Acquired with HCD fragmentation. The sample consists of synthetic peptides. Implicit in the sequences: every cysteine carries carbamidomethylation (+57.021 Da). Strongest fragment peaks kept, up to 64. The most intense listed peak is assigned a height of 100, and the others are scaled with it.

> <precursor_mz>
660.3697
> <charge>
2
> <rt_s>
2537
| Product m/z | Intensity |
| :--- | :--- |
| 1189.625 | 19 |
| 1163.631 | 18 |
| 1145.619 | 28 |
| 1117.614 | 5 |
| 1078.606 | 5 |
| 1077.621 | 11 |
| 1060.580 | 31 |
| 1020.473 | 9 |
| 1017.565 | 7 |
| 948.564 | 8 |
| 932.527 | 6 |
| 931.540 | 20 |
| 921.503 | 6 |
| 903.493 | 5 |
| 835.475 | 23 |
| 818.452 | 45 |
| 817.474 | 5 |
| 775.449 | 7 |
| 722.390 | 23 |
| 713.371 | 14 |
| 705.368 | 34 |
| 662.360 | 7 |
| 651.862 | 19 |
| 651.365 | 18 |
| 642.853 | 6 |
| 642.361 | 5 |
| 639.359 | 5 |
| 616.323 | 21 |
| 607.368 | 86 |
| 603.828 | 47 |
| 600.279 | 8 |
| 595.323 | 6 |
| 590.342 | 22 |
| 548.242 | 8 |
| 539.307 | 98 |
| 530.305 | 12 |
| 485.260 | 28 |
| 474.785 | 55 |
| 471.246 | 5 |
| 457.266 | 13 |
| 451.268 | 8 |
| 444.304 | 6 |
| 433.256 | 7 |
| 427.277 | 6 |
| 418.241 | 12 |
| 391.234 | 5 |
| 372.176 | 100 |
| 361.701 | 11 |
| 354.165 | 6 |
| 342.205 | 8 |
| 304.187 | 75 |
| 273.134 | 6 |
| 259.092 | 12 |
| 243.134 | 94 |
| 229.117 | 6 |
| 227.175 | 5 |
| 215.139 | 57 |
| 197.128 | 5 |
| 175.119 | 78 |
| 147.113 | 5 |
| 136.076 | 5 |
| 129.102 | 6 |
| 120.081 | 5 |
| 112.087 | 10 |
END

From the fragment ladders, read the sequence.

The precursor sits at m/z 660.3697 with charge 2+, so the neutral mass is 1318.725 Da.

y ladder (C-terminus first), start = water + proton (19.018):
y1 175.119: +156.101 = R
y3 444.304: +269.185 = possibly L/I + R
y4 607.368: +163.064 = Y
y5 722.390: +115.022 = D
y6 835.475: +113.085 = L/I
y7 948.564: +113.089 = L/I
From the final y ion to the whole peptide (MH+): 371.17 = an open gap

b series from the N-terminal end, starting value H+ (1.007):
b2 243.134: +242.127 = possibly E + L/I, or K + N
b3 372.176: +129.042 = E
b4 485.260: +113.084 = L/I
b6 713.371: +228.111 = possibly D + L/I, or E + V, or M + P
b? 1145.619: +432.248 = an open gap
Difference between MH+ less water and the last b ion: 156.10 = R

Reading, N- to C-terminus: [gap 242.127]ELLDY[gap 269.185]R (unresolved stretches are given as masses). Any L could be I.

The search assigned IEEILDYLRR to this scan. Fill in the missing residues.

242.127: IE, 242.127 by calculation
269.185: LR, 269.185 by calculation
The whole peptide comes to 1318.725 Da, against 1318.725 measured.

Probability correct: 0.99
Assigned peaks: [(175.119, "y1"), (444.304, "y3"), (607.368, "y4"), (722.390, "y5"), (361.701, "y5 2+"), (835.475, "y6"), (418.241, "y6 2+"), (948.564, "y7"), (474.785, "y7 2+"), (539.307, "y8 2+"), (603.828, "y9 2+"), (243.134, "b2"), (372.176, "b3"), (485.260, "b4"), (713.371, "b6"), (1145.619, "b9"), (427.277, "y3-NH3"), (590.342, "y4-NH3"), (705.368, "y5-NH3"), (817.474, "y6-H2O"), (818.452, "y6-NH3"), (931.540, "y7-NH3"), (1060.580, "y8-NH3"), (530.305, "y8-H2O 2+"), (1189.625, "y9-NH3"), (354.165, "b3-H2O"), (215.139, "a2"), (457.266, "a4"), (651.365, "p-H2O 2+"), (651.862, "p-NH3 2+"), (227.175, "int(IL)"), (229.117, "int(LD)"), (259.092, "int(EE)"), (433.256, "int(YLR)"), (471.246, "int(EILD)"), (112.087, "imm R-NH3"), (136.076, "imm Y")]